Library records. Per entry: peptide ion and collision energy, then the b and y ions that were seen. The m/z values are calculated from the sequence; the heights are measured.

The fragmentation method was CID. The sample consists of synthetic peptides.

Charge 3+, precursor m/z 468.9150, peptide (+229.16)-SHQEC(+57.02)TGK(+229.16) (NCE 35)
823.4181 8 y5; 711.3623 14 b4; 694.3755 46 y4; 582.3197 14 b3; 544.7714 2 y7^2+; 534.3448 60 y3;
515.2347 5 b7^2+; 486.7240 9 b6^2+; 476.2420 2 y6^2+; 454.2611 57 b2; 436.2001 65 b5^2+; 433.2972 64 y2;
412.2127 8 y5^2+; 376.2757 23 y1; 356.1848 100 b4^2+; 347.6914 18 y4^2+; 317.2022 3 b1; 291.6635 40 b3^2+;
267.6761 2 y3^2+; 227.6342 3 b2^2+

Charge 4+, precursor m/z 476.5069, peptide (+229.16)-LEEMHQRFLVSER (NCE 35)
800.4294 2 b11^2+; 780.8830 4 y12^2+; 756.9133 3 b10^2+; 750.4145 3 y6; 732.3799 20 b4; 716.3617 3 y11^2+;
707.3792 16 b9^2+; 651.8404 7 y10^2+; 650.8371 10 b8^2+; 603.3461 7 y5; 601.3395 56 b3; 586.3202 66 y9^2+;
577.3029 13 b7^2+; 533.9553 3 b11^3+; 520.9244 1 y12^3+; 517.7907 65 y8^2+; 504.9447 11 b10^3+; 499.2523 5 b6^2+;
490.2620 21 y4; 471.9218 4 b9^3+; 453.7614 12 y7^2+; 435.2231 100 b5^2+; 434.2272 10 b8^3+; 391.1936 66 y3;
385.2044 13 b7^3+; 375.7109 2 y6^2+; 345.5296 1 y8^3+; 343.2543 7 b1; 304.1616 2 y2; 175.1190 7 y1

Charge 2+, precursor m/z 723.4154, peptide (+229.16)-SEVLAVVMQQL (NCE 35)
1186.6703 7 b9; 1058.6117 8 b8; 1000.5859 1 y9; 927.5712 23 b7; 901.5176 3 y8; 828.5028 37 b6;
788.4335 3 y7; 729.4344 5 b5; 717.3964 1 y6; 658.3973 100 b4; 618.3279 23 y5; 545.3132 7 b3;
519.2595 11 y4; 446.2448 1 b2; 388.2191 6 y3; 260.1605 4 y2

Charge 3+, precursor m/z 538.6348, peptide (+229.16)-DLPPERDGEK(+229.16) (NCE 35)
833.4678 1 y5; 781.4293 17 b5; 677.3668 18 y4; 652.3867 2 b4; 635.3536 100 y9^2+; 619.8144 11 b9^2+;
578.8116 37 y8^2+; 562.3398 33 y3; 555.3340 7 b3; 530.2852 15 y7^2+; 526.7823 52 b7^2+; 505.3183 7 y2;
481.7589 4 y6^2+; 469.2689 13 b6^2+; 458.2812 38 b2; 417.2375 37 y5^2+; 376.2757 24 y1; 345.1971 59 b1;
188.6415 1 y1^2+

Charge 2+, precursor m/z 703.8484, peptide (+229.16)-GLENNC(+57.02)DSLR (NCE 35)
1232.5779 14 b9; 1120.5051 7 y9; 1119.4938 13 b8; 1032.4618 100 b7; 1007.4211 9 y8; 917.4348 6 b6;
878.3785 24 y7; 764.3356 3 y6; 757.4042 12 b5; 650.2927 8 y5; 643.3613 12 b4; 560.7562 2 y9^2+;
529.3184 26 b3; 490.2620 3 y4; 400.2757 13 b2; 375.2350 62 y3; 288.2030 3 y2; 287.1917 7 b1

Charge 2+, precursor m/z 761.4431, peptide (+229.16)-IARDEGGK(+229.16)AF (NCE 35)
1179.6320 6 y9; 1108.5948 3 y8; 952.4937 22 y7; 928.5049 4 b7; 871.4835 4 b6; 837.4668 52 y6;
814.4620 25 b5; 708.4242 48 y5; 685.4194 71 b4; 678.9036 100 b9^2+; 651.4027 6 y4; 643.3851 51 b8^2+;
594.3813 6 y3; 590.3196 7 y9^2+; 570.3925 14 b3; 554.8011 7 y8^2+; 464.7561 1 b7^2+; 436.2454 2 b6^2+;
414.2914 6 b2; 407.7346 1 b5^2+; 343.2543 7 b1

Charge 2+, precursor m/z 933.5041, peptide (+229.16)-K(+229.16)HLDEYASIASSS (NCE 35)
1586.8943 1 b10; 1402.7731 2 b8; 1315.7411 7 b7; 1279.5801 5 y12; 1244.7040 5 b6; 1081.6406 6 b5;
952.5980 23 b4; 914.4102 3 y9; 880.9828 43 b12^2+; 837.5711 39 b3; 793.9507 100 b10^2+; 785.3676 5 y8;
758.4322 43 b9^2+; 724.4870 5 b2; 701.8902 51 b8^2+; 658.3741 43 b7^2+; 622.8556 20 b6^2+; 587.4281 14 b1

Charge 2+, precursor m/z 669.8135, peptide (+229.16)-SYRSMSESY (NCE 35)
1157.5459 3 b8; 1070.5138 9 b7; 1022.4247 9 y8; 941.4712 3 b6; 859.3615 4 y7; 854.4392 4 b5;
723.3987 1 b4; 703.2603 1 y6; 636.3667 10 b3; 616.2283 10 y5; 579.2766 56 b8^2+; 535.7606 100 b7^2+;
480.2656 8 b2; 471.2393 14 b6^2+; 427.7232 5 b5^2+; 398.1558 1 y3; 362.2030 6 b4^2+; 317.2022 5 b1;
269.1132 13 y2

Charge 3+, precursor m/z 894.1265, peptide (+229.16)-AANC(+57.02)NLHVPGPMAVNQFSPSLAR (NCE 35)
1670.8683 2 y16; 1571.7999 48 y15; 1474.7471 2 y14; 1417.7256 3 y13; 1253.6302 2 b22^2+; 1218.1117 2 b21^2+;
1190.5861 2 y22^2+; 1189.6324 3 y11; 1118.5953 6 y10; 1109.5724 50 b8; 1069.5272 3 b18^2+; 1026.0112 2 b17^2+;
1019.5269 10 y9; 1010.5039 19 b7; 952.4771 5 b16^2+; 905.4839 3 y8; 873.4450 49 b6; 835.9378 16 y16^2+;
831.4263 6 b14^2+; 786.4036 100 y15^2+; 781.8921 3 b13^2+; 777.4254 12 y7; 760.3610 17 b5; 746.3735 3 b12^2+;
709.3665 5 y13^2+; 646.3180 6 b4; 632.3269 6 b10^2+; 630.3569 6 y6; 603.8162 4 b9^2+; 555.2898 46 b8^2+;
543.3250 7 y5; 505.7556 77 b7^2+; 486.2874 4 b3; 372.2444 2 b2; 301.2073 1 b1

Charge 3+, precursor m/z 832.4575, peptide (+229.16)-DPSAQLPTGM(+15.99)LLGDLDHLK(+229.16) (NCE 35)
1139.6622 21 y8; 1076.0876 50 y18^2+; 1060.5483 29 b18^2+; 1039.5621 14 b8; 1027.5613 29 y17^2+; 1026.5781 64 y7;
1004.0063 14 b17^2+; 969.5566 14 y6; 884.4974 7 y14^2+; 854.5297 14 y5; 841.4617 100 b6; 741.4457 29 y4;
728.3776 64 b5; 626.4187 43 y3; 600.3190 14 b4; 570.3347 14 y8^2+; 513.7927 21 y7^2+; 489.3598 36 y2;
427.7685 21 y5^2+; 376.2757 43 y1; 345.1971 29 b1; 313.7130 21 y3^2+

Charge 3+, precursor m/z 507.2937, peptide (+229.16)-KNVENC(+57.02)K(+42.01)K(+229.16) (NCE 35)
974.4927 3 b6; 820.4548 17 y4; 814.4620 14 b5; 706.4119 18 y3; 700.4191 40 b4; 581.8080 2 y7^2+;
572.8027 37 b7^2+; 571.3765 27 b3; 546.3813 46 y2; 524.7866 8 y6^2+; 487.7500 44 b6^2+; 475.2523 26 y5^2+;
472.3081 19 b2; 410.7310 68 y4^2+; 407.7346 14 b5^2+; 376.2757 100 y1; 353.7096 42 y3^2+; 350.7132 17 b4^2+;
286.1919 8 b3^2+; 273.6943 6 y2^2+; 188.6415 2 y1^2+